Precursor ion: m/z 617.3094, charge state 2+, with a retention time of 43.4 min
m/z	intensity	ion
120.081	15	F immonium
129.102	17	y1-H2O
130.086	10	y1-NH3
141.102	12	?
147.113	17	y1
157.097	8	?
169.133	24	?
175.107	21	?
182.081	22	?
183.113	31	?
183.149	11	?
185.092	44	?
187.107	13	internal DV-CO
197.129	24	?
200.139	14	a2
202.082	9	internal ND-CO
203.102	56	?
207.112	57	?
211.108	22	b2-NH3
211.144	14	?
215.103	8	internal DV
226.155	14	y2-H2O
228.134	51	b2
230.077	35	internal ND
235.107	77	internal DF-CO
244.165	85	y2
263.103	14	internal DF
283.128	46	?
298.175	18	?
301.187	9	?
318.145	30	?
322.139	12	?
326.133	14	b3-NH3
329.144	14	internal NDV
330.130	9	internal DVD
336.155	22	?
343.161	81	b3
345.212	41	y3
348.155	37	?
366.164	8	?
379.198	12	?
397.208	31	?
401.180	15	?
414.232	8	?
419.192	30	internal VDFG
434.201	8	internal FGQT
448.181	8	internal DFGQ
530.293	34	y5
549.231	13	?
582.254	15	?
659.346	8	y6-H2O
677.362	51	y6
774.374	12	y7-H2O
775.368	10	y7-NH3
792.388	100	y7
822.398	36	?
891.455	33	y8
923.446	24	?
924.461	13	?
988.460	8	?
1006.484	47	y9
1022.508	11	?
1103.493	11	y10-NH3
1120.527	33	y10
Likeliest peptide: INDVDFGQTPK
Confidence in the match: near certain
Elemental formula: C54H84N14O19; Calculated mass: 1232.6037 Da; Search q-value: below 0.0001; Organism: Drosophila melanogaster

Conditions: Source species: Drosophila melanogaster. enzyme=trypsin. The mass spectrometer used was Q Exactive, with HCD as the fragmentation method.